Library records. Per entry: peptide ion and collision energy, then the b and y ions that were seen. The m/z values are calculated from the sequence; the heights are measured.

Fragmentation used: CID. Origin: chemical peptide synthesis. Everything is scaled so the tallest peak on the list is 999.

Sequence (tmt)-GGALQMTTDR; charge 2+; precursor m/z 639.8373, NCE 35
287.192	60	b1
290.146	20	y2
344.213	90	b2
376.174	40	y6++
391.194	30	y3
415.250	300	b3
492.241	80	y4
528.334	360	b4
623.282	110	y5
656.393	689	b5
751.340	100	y6
787.433	400	b6
864.424	110	y7
888.481	220	b7
935.461	50	y8
989.529	90	b8
992.483	100	y9
1104.556	999	b9

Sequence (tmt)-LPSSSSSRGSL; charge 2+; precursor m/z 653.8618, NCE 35
343.254	350	b1
482.738	10	y10++
516.288	130	b8++
519.289	10	y5
527.339	30	b3
544.799	20	b9++
588.315	50	b10++
606.321	10	y6
614.371	30	b4
693.353	20	y7
701.403	30	b5
780.385	20	y8
788.435	30	b6
867.417	30	y9
875.467	30	b7
964.469	999	y10

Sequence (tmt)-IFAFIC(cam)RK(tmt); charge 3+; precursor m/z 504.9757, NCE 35
266.692	50	y2++
343.254	200	b1
346.707	40	y3++
376.276	539	y1
403.249	40	y4++
476.784	70	y5++
490.323	210	b2
512.302	60	y6++
532.377	70	y2
561.360	579	b3
569.326	240	b7++
585.836	739	y7++
692.407	90	y3
708.428	999	b4
805.492	20	y4
821.512	290	b5
952.560	20	y5
981.543	40	b6
1023.597	20	y6
1170.666	20	y7

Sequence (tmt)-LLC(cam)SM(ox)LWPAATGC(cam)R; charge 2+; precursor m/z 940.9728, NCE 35
343.254	363	b1
392.171	91	y3
456.338	409	b2
493.219	182	y4
564.256	159	y5
589.776	23	y10++
616.369	318	b3
635.293	114	y6
703.401	45	b4
850.436	318	b5
918.425	863	y8
963.521	431	b6
1031.509	340	y9
1149.600	999	b7
1178.545	91	y10
1265.577	182	y11
1317.690	114	b9
1388.727	136	b10
1425.607	318	y12
1489.774	68	b11
1538.691	295	y13
1706.827	91	b13

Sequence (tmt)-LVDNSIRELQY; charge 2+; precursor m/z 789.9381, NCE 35
343.254	180	b1
442.323	130	b2
514.309	100	b7++
557.350	899	b3
578.830	120	b8++
618.815	20	y10++
635.372	190	b9++
671.393	80	b4
699.401	999	b10++
708.367	539	y5
758.425	180	b5
821.452	50	y6
871.509	130	b6
908.484	70	y7
1022.527	989	y8
1027.610	20	b7
1137.553	210	y9
1156.652	20	b8
1236.622	270	y10
1269.736	60	b9

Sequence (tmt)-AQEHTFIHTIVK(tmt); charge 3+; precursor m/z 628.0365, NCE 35
301.207	20	b1
348.187	80	b4++
376.276	470	y1
398.711	300	b5++
413.771	250	y5++
429.266	30	b2
470.313	20	y6++
472.245	300	b6++
475.344	999	y2
528.787	280	b7++
543.847	50	y7++
558.308	170	b3
588.428	869	y3
594.371	40	y8++
597.317	759	b8++
647.841	360	b9++
662.901	90	y9++
689.476	969	y4
695.367	809	b4
704.383	270	b10++
753.917	140	b11++
791.451	10	y11++
796.415	90	b5
826.535	370	y5
939.619	60	y6
943.484	230	b6
1056.568	569	b7
1086.687	10	y7

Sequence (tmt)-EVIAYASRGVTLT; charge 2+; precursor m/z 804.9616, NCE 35
359.213	410	b1
402.732	10	y8++
458.281	470	b2
490.287	10	y5
519.783	20	y10++
560.322	240	b8++
571.365	500	b3
588.832	60	b9++
625.859	20	y12++
638.367	160	b10++
642.402	500	b4
646.388	100	y6
688.890	450	b11++
733.420	140	y7
745.432	999	b12++
805.466	20	b5
876.503	220	b6
963.535	100	b7
967.521	300	y9
1038.558	549	y10
1119.636	40	b8
1151.642	410	y11
1250.710	320	y12
1275.726	50	b10
1376.774	30	b11

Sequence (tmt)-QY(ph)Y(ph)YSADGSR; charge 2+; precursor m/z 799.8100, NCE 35
262.151	30	y2
319.172	929	y3
358.229	100	b1
434.199	150	y4
505.237	120	y5
592.269	130	y6
601.258	60	b2
755.332	90	y7
844.288	70	b3
998.362	50	y8
1007.351	200	b4
1094.383	50	b5
1165.421	70	b6
1241.391	60	y9
1280.448	999	b7
1337.469	40	b8
1424.501	50	b9

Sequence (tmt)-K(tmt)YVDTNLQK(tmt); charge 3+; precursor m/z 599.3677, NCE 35
294.218	30	b1++
375.749	50	b2++
376.276	140	y1
425.284	110	b3++
482.797	999	b4++
504.334	170	y2
533.321	60	b5++
587.428	50	b1
617.418	90	y3
646.884	180	b7++
710.914	130	b8++
731.461	50	y4
832.509	290	y5
947.536	60	y6
964.587	30	b4
1046.604	10	y7
1179.677	10	b6
1209.668	10	y8

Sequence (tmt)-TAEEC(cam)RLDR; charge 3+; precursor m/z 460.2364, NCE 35
175.119	190	y1
280.169	10	y4++
290.146	40	y2
331.218	30	b1
360.185	999	y5++
402.255	110	b2
403.230	110	y3
424.706	290	y6++
488.740	50	b6++
489.227	40	y7++
524.746	30	y8++
531.298	280	b3
545.282	110	b7++
602.795	799	b8++
660.340	410	b4

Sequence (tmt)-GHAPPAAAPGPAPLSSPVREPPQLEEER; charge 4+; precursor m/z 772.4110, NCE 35
248.147	10	b3++
296.674	60	b4++
380.719	160	b6++
402.198	20	y6++
416.237	280	b7++
424.251	60	b2
451.756	509	b8++
495.288	200	b3
500.282	20	b9++
528.793	100	b10++
612.838	20	b12++
621.658	30	y16+++
641.823	10	y10++
645.337	10	y17+++
677.688	50	y18+++
697.383	20	b20+++
729.046	300	y20+++
729.734	999	b21+++
739.884	20	y12++
752.725	80	y21+++
760.430	10	b6
804.938	10	b16++
831.467	40	b7
832.434	30	y24+++
864.785	180	y25+++
888.464	10	y26+++
902.505	290	b8
902.999	130	b18++
931.984	90	y16++
967.503	10	y17++
971.508	10	b27+++
1016.029	190	y18++
1044.540	60	y19++
1045.571	40	b20++
1056.579	20	b10
1093.066	989	y20++
1094.097	529	b21++
1128.585	30	y21++
1164.103	30	y22++
1248.148	10	y24++